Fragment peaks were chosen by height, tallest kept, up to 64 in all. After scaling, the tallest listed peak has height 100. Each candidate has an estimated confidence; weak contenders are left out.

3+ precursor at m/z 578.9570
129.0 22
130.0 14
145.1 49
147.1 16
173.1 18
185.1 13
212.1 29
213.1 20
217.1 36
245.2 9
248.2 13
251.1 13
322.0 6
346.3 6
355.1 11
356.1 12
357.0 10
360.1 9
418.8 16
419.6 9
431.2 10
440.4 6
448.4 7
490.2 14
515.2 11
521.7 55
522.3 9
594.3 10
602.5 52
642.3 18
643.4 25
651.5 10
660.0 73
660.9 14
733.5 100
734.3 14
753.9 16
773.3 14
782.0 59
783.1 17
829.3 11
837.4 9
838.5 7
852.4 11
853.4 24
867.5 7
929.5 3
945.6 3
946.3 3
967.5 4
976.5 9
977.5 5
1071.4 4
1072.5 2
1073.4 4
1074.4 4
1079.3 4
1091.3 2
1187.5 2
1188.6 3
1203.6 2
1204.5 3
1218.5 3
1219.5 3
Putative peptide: TAPFDARFPNQNQTK
Assignment confidence: 0.99
PTMs: none | Formula: C76H115N23O24 | Theoretical neutral mass: 1733.8485 Da | Precursor mass error: +0.4 ppm | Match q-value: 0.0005 | Order not fixed by the main ion series: T1-A2, A6-R7, P9-Q11, N12-Q13
Marked peaks:
129.0 22 y1-H2O
130.0 14 n/a
145.1 49 a2
147.1 16 y1
173.1 18 b2
185.1 13 n/a
212.1 29 n/a
213.1 20 n/a
217.1 36 n/a
245.2 9 n/a
248.2 13 y2
251.1 13 n/a
322.0 6 n/a
346.3 6 n/a
355.1 11 n/a
356.1 12 n/a
357.0 10 n/a
360.1 9 n/a
418.8 16 n/a
419.6 9 n/a
431.2 10 n/a
440.4 6 y11+++
448.4 7 n/a
490.2 14 y4
515.2 11 n/a
521.7 55 y13+++
522.3 9 n/a
594.3 10 n/a
602.5 52 y10++
642.3 18 n/a
643.4 25 n/a
651.5 10 n/a
660.0 73 y11++
660.9 14 n/a
733.5 100 y12++
734.3 14 n/a
753.9 16 n/a
773.3 14 n/a
782.0 59 y13++
783.1 17 n/a
829.3 11 y7
837.4 9 n/a
838.5 7 n/a
852.4 11 n/a
853.4 24 n/a
867.5 7 n/a
929.5 3 n/a
945.6 3 n/a
946.3 3 n/a
967.5 4 n/a
976.5 9 y8
977.5 5 y8 M+1
1071.4 4 n/a
1072.5 2 n/a
1073.4 4 n/a
1074.4 4 n/a
1079.3 4 n/a
1091.3 2 n/a
1187.5 2 n/a
1188.6 3 n/a
1203.6 2 y10
1204.5 3 n/a
1218.5 3 n/a
1219.5 3 n/a

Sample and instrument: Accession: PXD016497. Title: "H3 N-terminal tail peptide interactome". The sample comes from Xenopus laevis. Sample details: material: egg extract; extract: biotinylated H3.3 N-terminal tail peptide pull-down, streptavidin beads. enzyme=trypsin. The instrument was Orbitrap Fusion, and the fragmentation method was HCD. Fragment masses are of low resolution, good to about 0.5 m/z.